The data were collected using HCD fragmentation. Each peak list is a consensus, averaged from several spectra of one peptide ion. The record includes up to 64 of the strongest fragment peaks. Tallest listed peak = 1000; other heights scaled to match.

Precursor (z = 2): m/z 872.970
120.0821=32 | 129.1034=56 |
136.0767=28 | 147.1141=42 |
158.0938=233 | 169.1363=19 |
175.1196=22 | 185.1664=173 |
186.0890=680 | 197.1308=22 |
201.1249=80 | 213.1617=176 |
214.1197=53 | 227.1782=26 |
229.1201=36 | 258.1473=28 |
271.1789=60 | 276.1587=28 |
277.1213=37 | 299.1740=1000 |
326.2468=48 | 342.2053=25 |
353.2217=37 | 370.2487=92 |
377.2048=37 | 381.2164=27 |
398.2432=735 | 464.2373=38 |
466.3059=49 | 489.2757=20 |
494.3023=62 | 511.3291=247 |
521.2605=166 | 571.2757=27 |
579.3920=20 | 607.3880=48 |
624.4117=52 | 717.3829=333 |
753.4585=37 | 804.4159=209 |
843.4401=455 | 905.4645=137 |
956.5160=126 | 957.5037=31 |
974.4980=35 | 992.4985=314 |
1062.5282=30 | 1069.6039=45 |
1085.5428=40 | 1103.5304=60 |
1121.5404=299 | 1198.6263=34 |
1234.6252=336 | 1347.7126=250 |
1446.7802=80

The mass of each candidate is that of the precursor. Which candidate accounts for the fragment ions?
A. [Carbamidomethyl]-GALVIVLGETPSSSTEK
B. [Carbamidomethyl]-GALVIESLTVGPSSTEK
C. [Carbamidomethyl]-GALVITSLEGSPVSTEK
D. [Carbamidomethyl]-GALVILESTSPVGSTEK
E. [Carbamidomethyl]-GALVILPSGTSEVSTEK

Candidate D. How many b and y ions does each candidate match? 11 for A, 13 for B, 13 for C, 19 for D and 13 for E.

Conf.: 99%
Marked peaks: y1-H2O at 129.1034 | y1 at 147.1141 | a2 at 158.0938 | internal PV-CO at 169.1363 | internal LV-CO at 185.1664 | b2 at 186.0890 | internal PV at 197.1308 | internal LV at 213.1617 | internal IL at 227.1782 | y2-H2O at 258.1473 | a3 at 271.1789 | y2 at 276.1587 | b3 at 299.1740 | internal LVI at 326.2468 | a4 at 370.2487 | y3 at 377.2048 | b4 at 398.2432 | y4 at 464.2373 | b5 at 511.3291 | y5 at 521.2605 | internal PVGSTE at 571.2757 | b6 at 624.4117 | y7 at 717.3829 | b7 at 753.4585 | y8 at 804.4159 | y9 at 905.4645 | y10 at 992.4985 | y11-H2O at 1103.5304 | y11 at 1121.5404 | y12 at 1234.6252 | y13 at 1347.7126 | y14 at 1446.7802